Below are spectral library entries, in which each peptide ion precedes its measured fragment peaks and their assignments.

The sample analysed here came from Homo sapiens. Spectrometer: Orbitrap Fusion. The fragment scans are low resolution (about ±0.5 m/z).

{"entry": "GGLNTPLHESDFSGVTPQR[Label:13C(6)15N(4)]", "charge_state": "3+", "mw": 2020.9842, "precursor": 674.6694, "peaks": [[157.10,141,"y2²⁺"],[171.11,132],[183.14,124],[185.11,365,"y1"],[191.10,519],[216.13,188],[219.08,490],[228.15,258,"b3"],[244.11,101],[260.20,190],[267.08,182],[313.12,110,"y2"],[348.22,113],[373.28,107],[392.19,381,"y3-H2O"],[408.19,104],[409.28,109],[410.28,756,"y3"],[411.21,124,"y3 13C"],[467.24,203],[469.20,150],[477.27,110],[493.30,106,"y4-H2O"],[511.29,917,"y4"],[512.20,203,"y4 13C"],[552.57,121,"y10²⁺ or b11-H2O²⁺"],[610.34,279,"y5"],[631.36,146],[666.47,105],[667.35,1000,"y6"],[668.33,308,"y6 13C"],[679.36,179],[685.41,500,"y12²⁺"],[686.44,135],[736.44,101,"y7-H2O"],[742.39,100],[753.32,162],[754.40,927,"y7"],[755.37,328,"y7 13C"],[760.31,115],[781.52,122,"y14-H2O²⁺"],[790.50,359,"y14²⁺ or b8"],[791.41,144],[810.51,236],[841.06,117,"y15²⁺"],[867.10,210],[888.68,156],[889.61,191],[894.30,112],[898.59,114],[901.45,393,"y8"],[902.54,466],[1016.45,138,"y9"],[1103.50,509,"y10"],[1104.46,353,"y10 13C"],[1105.44,131],[1121.49,220,"b11"],[1122.48,133,"b11 13C"],[1132.47,158],[1232.53,380,"y11"],[1233.49,219,"y11 13C"],[1234.50,120],[1369.51,143,"y12"],[1370.55,105,"y12 13C"]]}
Confidence in the match: confident

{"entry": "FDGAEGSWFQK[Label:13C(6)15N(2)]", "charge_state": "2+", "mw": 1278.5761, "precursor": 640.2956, "peaks": [[120.12,1000],[121.06,80],[129.08,85],[130.08,43],[136.12,44],[137.12,137,"y1-H2O"],[155.05,109,"y1"],[159.13,115,"imm. W"],[169.06,49],[173.02,66],[185.15,89],[186.11,214],[187.06,53],[191.10,59],[199.14,40],[214.07,97],[217.09,202],[219.10,62],[235.08,216,"a2"],[244.04,45],[247.09,55],[263.06,216,"b2"],[263.98,62],[265.12,83,"y2-H2O"],[266.13,141,"y2-NH3"],[274.13,50],[276.11,62],[283.16,90,"y2"],[313.11,71],[314.08,39],[320.11,257,"b3"],[321.10,59],[331.11,42],[334.10,43],[345.09,103],[346.05,50],[363.19,52,"a4"],[395.24,38],[430.23,222,"y3"],[431.17,43,"y3 13C"],[442.12,41],[478.24,37],[589.18,41],[616.31,76,"y4"],[696.46,107],[703.37,43,"y5"],[717.32,41],[760.36,195,"y6"],[761.38,93,"y6 13C"],[852.50,123],[853.50,66],[871.43,52,"y7-H2O"],[872.34,40],[889.39,143,"y7"],[890.42,65,"y7 13C"],[923.56,49],[960.41,54,"y8"],[1010.55,55],[1017.44,167,"y9"],[1018.40,98,"y9 13C"],[1067.61,285],[1068.67,137],[1132.41,73,"y10"],[1133.38,53,"y10 13C"]]}
Confidence in the match: confident

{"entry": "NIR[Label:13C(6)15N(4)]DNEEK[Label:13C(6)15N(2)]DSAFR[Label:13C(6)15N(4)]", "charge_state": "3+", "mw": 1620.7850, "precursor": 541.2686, "peaks": [[136.11,191],[137.11,878],[155.07,122],[167.06,99],[173.10,107],[183.12,87],[185.11,335,"y1"],[200.16,235,"a2"],[201.10,128],[230.06,77],[248.14,164],[314.18,170,"y2-H2O"],[332.16,101,"y2"],[362.27,128],[371.28,110,"y6²⁺"],[376.71,103,"b6²⁺"],[385.25,106,"y3-H2O"],[403.20,117,"y3"],[426.91,162],[441.95,80],[473.36,94],[490.26,681,"y4"],[491.17,228,"y4 13C"],[492.22,100],[500.51,92,"y8²⁺ or b8-H2O²⁺"],[509.28,219,"b4 or b8²⁺"],[510.21,102],[520.34,79],[525.29,87],[532.67,140],[535.46,191,"precursor-H2O³⁺"],[557.46,101,"y9²⁺"],[558.15,94],[566.87,111,"b9²⁺"],[572.21,134],[587.24,113,"y5-H2O"],[595.31,84,"a5"],[604.29,93],[605.30,1000,"y5"],[606.28,373,"y5 13C"],[607.28,117],[623.32,194,"b5"],[624.28,142],[689.36,80],[698.01,84,"y11²⁺"],[719.34,119,"b12²⁺"],[724.36,266],[725.41,103],[741.40,326,"y6"],[742.37,123,"y6 13C"],[751.40,79],[752.35,434,"b6"],[753.30,147,"b6 13C"],[755.16,77],[769.38,119],[818.26,129],[853.39,251],[854.30,126],[864.36,101],[870.38,86,"y7"],[881.36,312,"b7"],[882.35,305],[883.39,94],[899.41,116]]}
Confidence in the match: confident

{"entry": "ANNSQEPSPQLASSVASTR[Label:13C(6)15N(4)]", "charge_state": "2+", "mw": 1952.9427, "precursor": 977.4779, "peaks": [[175.05,48],[185.11,54,"y1"],[186.08,45,"b2"],[226.03,38],[228.12,62],[243.16,41],[258.05,36],[342.13,34],[345.10,39],[356.20,105,"y3-NH3"],[369.10,48,"b4-H2O"],[370.18,39],[373.14,49,"y3"],[387.14,54,"b4"],[410.27,47],[444.20,83,"y4"],[455.19,33],[459.19,36],[480.25,48],[481.25,48],[498.29,53,"b5-NH3"],[499.26,40],[515.23,106,"b5"],[543.35,35,"y5"],[564.03,61],[592.28,45],[593.26,66],[594.27,41],[610.21,56],[626.33,32,"b6-H2O"],[627.24,66,"b6-NH3"],[630.36,46,"y6"],[644.35,73,"b6"],[707.29,34],[717.42,104,"y7"],[724.28,58,"b7-NH3"],[788.44,107,"y8"],[789.36,32,"y8 13C"],[847.43,75],[901.51,59,"y9"],[902.44,32,"y9 13C"],[959.44,52],[960.40,48],[962.45,48],[1077.50,43],[1126.62,271,"y11"],[1127.60,107,"y11 13C"],[1192.42,57],[1213.57,55,"y12"],[1214.59,41,"y12 13C"],[1292.62,52,"y13-H2O"],[1293.65,38],[1309.69,81],[1310.68,1000,"y13"],[1311.69,530,"y13 13C"],[1312.69,48],[1339.57,83],[1340.52,33],[1421.64,42,"y14-H2O"],[1439.73,145,"y14"],[1440.72,94,"y14 13C"],[1499.58,155],[1500.56,70],[1567.69,40]]}
Confidence in the match: confident